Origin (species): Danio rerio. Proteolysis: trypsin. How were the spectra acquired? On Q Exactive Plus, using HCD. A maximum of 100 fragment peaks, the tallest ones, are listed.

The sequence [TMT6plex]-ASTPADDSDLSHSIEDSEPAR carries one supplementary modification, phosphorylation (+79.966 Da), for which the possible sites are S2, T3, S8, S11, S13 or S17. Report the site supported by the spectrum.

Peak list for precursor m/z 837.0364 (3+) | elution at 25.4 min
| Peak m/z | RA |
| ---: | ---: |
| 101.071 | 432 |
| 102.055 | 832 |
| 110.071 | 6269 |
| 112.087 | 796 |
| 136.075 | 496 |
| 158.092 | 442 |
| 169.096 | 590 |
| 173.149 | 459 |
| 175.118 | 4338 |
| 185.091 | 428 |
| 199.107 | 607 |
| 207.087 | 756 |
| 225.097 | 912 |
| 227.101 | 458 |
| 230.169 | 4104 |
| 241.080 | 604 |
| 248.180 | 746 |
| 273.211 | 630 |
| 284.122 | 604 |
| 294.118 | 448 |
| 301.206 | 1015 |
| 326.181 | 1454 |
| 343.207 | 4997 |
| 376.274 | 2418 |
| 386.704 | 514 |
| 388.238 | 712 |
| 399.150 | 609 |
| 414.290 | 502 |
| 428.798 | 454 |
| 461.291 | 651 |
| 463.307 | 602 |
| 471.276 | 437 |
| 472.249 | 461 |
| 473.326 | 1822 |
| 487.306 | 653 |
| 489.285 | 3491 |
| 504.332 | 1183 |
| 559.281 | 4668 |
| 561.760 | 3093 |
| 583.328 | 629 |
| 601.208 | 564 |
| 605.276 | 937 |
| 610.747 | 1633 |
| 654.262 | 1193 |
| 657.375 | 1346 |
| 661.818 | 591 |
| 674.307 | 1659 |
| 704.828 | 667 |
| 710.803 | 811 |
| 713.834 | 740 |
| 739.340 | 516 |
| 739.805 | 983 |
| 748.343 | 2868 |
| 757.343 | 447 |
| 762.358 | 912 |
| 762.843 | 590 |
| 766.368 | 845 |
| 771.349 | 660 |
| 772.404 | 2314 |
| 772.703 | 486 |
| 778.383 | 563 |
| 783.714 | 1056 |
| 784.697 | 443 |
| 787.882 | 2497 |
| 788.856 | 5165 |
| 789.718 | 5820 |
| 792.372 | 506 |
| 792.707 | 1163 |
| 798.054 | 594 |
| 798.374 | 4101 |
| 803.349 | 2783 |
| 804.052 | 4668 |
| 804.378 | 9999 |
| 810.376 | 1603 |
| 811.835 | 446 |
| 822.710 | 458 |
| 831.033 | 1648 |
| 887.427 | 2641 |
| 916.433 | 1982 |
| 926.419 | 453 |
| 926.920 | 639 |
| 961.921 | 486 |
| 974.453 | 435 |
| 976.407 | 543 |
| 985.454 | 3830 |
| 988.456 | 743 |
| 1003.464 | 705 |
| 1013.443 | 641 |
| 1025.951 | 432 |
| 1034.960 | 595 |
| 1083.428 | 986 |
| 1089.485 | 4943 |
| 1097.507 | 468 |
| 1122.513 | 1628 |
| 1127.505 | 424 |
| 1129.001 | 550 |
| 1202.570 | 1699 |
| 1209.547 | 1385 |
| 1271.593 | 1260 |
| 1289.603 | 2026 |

The fragment evidence, y10++ at 610.747, y9+ at 1083.428 and b11+ at 1289.603, agrees with S13 but not with S11. y5+ at 559.281, y7+ at 803.349 and y8+ at 916.433 can be matched with the modification on S13, but not with it on S17. When tested against b9+ at 1089.485, b10+ at 1202.570 and b11+ at 1289.603, the placement at S13 holds and the placement at S8 does not. The modified site is S13, giving [TMT6plex]-ASTPADDSDLSHS[Phospho]IEDSEPAR.

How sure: firm
Labelled peaks: immonium E at 102.055, immonium H at 110.071, immonium R-NH3 at 112.087, y1-NH3+ at 158.092, internal PA at 169.096, y1+ at 175.118, internal TP at 199.107, internal SH-H2O at 207.087, internal SH at 225.097, internal EP at 227.101, intact tag at 230.169, a1+ at 273.211, internal PAD at 284.122, b1+ at 301.206, y3-NH3+ at 326.181, y3+ at 343.207, b2+ at 388.238, internal PADD at 399.150, a3+ at 461.291, b3-H2O+ at 471.276, y4+ at 472.249, b3+ at 489.285, y5+ at 559.281, y10-H3PO4++ at 561.760, internal PADDSD at 601.208, y11-H3PO4++ at 605.276, y10++ at 610.747, y11++ at 654.262, b5+ at 657.375, y12-H3PO4++ at 661.818, y6+ at 674.307, b12-H2O++ at 704.828, y12++ at 710.803, b12++ at 713.834, b13-H3PO4++ at 748.343, y14-H3PO4++ at 762.843, b6+ at 772.404, y7+ at 803.349, precursor-H3PO4+++ at 804.378, y14++ at 811.835, precursor-H2O+++ at 831.033, b7+ at 887.427, y8+ at 916.433, b16-H3PO4++ at 926.920, y18-H3PO4++ at 961.921, b8+ at 974.453, y9-H3PO4+ at 985.454, b18-H3PO4++ at 1034.960, y9+ at 1083.428, b9+ at 1089.485, y10-H3PO4+ at 1122.513, b10+ at 1202.570, y11-H3PO4+ at 1209.547, b11-H2O+ at 1271.593, b11+ at 1289.603